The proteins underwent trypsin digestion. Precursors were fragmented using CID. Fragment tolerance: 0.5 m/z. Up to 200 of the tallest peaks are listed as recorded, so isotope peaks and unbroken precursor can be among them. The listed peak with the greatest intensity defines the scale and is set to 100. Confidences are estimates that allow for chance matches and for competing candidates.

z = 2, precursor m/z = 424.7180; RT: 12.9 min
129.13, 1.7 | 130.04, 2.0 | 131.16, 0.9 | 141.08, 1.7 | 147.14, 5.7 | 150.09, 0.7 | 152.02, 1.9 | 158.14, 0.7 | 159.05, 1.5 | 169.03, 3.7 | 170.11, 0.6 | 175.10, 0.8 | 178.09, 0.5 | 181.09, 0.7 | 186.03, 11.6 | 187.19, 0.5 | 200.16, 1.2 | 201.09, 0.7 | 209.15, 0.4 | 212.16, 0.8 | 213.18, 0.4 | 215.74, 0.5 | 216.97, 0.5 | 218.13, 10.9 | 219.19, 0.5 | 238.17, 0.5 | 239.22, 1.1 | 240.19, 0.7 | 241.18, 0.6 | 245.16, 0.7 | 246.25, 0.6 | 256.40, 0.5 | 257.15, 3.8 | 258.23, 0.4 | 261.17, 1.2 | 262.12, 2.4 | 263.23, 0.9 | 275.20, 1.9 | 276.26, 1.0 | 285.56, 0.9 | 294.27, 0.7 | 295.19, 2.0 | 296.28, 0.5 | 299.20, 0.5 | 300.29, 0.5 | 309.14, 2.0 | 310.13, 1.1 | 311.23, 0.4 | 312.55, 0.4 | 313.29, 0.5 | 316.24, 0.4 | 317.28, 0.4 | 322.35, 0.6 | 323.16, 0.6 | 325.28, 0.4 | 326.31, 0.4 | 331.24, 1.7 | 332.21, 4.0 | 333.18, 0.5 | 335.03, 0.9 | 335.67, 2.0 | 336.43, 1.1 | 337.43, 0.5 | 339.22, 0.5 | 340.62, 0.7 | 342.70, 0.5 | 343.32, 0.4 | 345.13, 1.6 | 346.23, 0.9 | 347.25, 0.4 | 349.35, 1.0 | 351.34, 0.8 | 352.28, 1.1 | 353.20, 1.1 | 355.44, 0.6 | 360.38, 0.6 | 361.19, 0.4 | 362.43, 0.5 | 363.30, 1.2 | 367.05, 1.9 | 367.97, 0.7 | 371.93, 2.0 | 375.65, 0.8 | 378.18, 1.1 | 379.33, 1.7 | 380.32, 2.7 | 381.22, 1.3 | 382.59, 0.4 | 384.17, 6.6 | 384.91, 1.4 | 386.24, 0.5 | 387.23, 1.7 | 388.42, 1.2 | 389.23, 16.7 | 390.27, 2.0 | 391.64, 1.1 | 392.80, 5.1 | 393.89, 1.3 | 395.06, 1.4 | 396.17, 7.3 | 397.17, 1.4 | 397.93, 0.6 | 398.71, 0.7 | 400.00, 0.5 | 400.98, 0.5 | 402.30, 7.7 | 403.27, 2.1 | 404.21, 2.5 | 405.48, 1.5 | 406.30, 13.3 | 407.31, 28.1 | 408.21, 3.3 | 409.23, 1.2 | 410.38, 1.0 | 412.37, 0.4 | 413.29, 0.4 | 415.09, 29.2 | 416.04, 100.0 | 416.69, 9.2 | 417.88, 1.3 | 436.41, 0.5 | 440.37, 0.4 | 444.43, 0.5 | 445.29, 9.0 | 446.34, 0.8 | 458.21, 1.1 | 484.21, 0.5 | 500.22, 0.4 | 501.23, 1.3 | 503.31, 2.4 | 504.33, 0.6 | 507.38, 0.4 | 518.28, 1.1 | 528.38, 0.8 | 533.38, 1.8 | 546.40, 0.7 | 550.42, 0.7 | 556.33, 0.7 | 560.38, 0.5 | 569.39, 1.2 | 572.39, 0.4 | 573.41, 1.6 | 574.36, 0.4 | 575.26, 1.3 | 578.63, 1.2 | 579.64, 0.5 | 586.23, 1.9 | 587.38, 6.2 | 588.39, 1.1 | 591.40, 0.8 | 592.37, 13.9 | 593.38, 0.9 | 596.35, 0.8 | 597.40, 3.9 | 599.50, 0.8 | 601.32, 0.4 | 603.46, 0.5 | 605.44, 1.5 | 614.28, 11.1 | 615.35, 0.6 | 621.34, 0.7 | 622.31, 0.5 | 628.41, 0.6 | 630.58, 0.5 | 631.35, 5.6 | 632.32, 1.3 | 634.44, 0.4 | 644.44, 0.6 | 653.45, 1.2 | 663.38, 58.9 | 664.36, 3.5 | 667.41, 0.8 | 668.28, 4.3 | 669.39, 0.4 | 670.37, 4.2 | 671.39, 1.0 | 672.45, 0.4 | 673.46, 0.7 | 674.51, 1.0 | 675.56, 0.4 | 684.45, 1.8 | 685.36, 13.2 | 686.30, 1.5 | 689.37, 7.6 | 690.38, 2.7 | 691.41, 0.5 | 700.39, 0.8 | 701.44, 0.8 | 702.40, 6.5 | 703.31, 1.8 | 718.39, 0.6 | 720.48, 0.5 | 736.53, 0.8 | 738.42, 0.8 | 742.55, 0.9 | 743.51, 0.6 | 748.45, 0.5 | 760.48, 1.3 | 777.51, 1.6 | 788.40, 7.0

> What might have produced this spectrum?
ANAM(+15.99)NIAK
Match confidence: 0.99
Close rivals: none found

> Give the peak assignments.
416.04 is precursor-18(2+) | 663.38 is y6 | 389.23 is y7(2+) | 592.37 is y5 | 685.36 is b7-17 | 186.03 is b2 | 614.28 is b6-17 | 218.13 is y2 | 416.69 is precursor-17(2+) | 445.29 is y4 | 702.40 is b7 | 147.14 is y1 | 631.35 is b6 | 332.21 is y6(2+) | 257.15 is b3 | 169.03 is b2-17 | 664.36 is y6+i | 404.21 is b4 | 130.04 is y1-17 | 703.31 is b7+i | 686.30 is b7-17+i | 632.32 is b6+i | 593.38 is y5+i | 446.34 is y4+i | 615.35 is b6-17+i

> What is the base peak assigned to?
The identity of the m/z 416.04 peak is precursor-18(2+): the whole peptide after loss of water.